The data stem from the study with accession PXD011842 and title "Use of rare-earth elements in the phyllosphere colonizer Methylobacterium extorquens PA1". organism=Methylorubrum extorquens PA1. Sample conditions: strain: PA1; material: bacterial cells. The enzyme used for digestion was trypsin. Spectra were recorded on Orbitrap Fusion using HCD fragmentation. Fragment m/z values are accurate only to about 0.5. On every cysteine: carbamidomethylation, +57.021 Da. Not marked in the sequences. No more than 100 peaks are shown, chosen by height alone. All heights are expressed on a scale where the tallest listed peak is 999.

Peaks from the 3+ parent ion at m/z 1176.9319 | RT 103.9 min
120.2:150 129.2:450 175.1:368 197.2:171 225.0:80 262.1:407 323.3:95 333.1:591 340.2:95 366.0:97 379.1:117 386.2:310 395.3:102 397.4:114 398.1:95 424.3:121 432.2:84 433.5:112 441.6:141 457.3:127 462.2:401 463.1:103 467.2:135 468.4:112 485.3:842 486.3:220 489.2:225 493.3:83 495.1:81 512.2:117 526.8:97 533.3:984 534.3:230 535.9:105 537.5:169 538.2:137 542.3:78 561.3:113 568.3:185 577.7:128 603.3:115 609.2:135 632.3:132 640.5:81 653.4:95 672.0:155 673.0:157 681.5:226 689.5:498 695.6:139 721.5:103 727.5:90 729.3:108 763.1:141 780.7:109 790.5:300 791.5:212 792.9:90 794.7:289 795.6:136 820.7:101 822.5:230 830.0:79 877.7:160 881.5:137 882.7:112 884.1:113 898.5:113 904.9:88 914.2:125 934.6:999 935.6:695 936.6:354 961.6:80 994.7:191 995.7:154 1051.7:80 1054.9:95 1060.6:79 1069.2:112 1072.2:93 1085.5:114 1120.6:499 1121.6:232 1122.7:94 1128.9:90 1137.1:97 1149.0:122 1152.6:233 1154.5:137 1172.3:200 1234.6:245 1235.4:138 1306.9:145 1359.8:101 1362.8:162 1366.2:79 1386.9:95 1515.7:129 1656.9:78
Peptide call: SGLKVPVLSLGTATFGGTDAFFQNWGSTGVAEASR (99%)
Share of listed intensity explained: 54%; Bonds covered: 21 of 34; Observed mass: 3527.774 Da; Order not shown by the fragments: S1-K4, P6-V7, A13-A20, G26-S27
Identified fragments: 175.1 y1, 262.1 y2, 333.1 y3, 462.2 y4, 533.3 y5, 632.3 y6, 689.5 y7, 790.5 y8, 934.6 y10, 1120.6 y11, 1234.6 y12, 1362.8 y13, 1656.9 y15, 386.2 b4, 485.3 b5, 681.5 b7, 794.7 b8, 881.5 b9, 441.6 b9++, 994.7 b10, 1051.7 b11, 1152.6 b12, 120.2 immonium F, 463.1 y4 13C, 486.3 b5 13C, 534.3 y5 13C, 795.6 b8 13C, 935.6 y10 13C, 995.7 b10 13C, 1121.6 y11 13C, 1235.4 y12 13C